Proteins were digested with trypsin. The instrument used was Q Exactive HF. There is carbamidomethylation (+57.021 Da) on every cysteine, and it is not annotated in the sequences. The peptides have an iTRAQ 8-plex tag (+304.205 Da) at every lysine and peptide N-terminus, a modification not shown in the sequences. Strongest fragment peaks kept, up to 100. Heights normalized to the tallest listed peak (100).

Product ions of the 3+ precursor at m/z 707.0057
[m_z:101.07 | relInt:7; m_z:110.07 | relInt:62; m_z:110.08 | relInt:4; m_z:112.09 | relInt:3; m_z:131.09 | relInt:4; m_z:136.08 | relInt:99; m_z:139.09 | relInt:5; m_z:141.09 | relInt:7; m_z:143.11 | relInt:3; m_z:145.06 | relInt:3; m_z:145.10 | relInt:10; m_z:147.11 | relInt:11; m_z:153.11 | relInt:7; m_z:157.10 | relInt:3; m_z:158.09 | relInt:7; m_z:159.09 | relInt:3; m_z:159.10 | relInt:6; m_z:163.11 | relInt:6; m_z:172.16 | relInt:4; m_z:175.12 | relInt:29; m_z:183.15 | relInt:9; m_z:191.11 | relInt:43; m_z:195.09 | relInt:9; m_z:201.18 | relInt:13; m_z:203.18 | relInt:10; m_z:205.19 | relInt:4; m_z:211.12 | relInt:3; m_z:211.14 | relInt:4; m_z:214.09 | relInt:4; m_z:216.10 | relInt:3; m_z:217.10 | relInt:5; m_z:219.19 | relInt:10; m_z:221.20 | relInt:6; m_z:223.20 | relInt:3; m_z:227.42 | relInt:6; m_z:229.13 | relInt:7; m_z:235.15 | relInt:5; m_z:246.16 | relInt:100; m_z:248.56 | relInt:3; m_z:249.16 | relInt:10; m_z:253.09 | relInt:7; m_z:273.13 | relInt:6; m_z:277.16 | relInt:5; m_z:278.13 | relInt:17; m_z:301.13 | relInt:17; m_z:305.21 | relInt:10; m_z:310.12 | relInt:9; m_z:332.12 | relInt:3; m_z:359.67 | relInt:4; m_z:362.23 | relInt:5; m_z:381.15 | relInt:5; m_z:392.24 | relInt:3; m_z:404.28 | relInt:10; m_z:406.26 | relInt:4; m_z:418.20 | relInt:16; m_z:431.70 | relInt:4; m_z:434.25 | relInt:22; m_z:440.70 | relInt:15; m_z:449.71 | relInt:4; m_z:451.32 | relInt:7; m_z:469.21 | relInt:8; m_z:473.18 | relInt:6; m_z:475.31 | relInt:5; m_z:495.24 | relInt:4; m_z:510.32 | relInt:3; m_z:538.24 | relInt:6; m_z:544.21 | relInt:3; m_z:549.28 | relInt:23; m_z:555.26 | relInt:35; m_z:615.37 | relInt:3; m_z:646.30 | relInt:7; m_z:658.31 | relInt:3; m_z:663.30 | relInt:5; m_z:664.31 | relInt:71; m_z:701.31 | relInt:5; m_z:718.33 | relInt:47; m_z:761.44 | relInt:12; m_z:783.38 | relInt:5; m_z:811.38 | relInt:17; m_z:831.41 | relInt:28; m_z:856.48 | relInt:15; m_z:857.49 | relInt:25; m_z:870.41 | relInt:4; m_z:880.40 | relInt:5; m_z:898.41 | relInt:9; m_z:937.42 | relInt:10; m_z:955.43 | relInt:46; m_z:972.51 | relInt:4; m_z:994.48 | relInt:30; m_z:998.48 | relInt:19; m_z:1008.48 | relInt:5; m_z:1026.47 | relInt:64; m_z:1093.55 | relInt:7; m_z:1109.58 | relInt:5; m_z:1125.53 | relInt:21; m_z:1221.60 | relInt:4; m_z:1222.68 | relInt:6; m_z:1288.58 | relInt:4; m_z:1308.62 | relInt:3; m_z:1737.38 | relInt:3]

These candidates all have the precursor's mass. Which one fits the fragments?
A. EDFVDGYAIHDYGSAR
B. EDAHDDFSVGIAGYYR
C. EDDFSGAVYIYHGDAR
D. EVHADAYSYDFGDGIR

Select C (EDDFSGAVYIYHGDAR). Series b and y, matched ions: 6 for A, 3 for B, 22 for C and 2 for D.

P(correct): 0.99
Matched peaks: 110.07 immonium H | 112.09 immonium R-NH3 | 136.08 immonium Y | 145.06 internal SG | 158.09 y1-NH3 | 175.12 y1 | 195.09 internal HG | 216.10 internal SGA | 229.13 y2-NH3 | 246.16 y2 | 249.16 internal YI-CO | 273.13 internal YH-CO | 277.16 internal YI | 278.13 y5++ | 301.13 internal YH | 305.21 cleaved tag | 310.12 internal HGD | 359.67 y6++ | 381.15 internal HGDA | 406.26 a1 | 418.20 y4 | 434.25 b1 | 473.18 internal YHGD | 538.24 y5-NH3 | 549.28 b2 | 555.26 y5 | 646.30 b3-H2O | 664.31 b3 | 701.31 y6-NH3 | 718.33 y6 | 783.38 a4 | 811.38 b4 | 831.41 y7 | 870.41 a5 | 880.40 b5-H2O | 898.41 b5 | 937.42 b14++ | 955.43 b6 | 994.48 y8 | 998.48 a7 | 1026.47 b7 | 1093.55 y9 | 1125.53 b8 | 1221.60 y11 | 1288.58 b9 | 1308.62 y12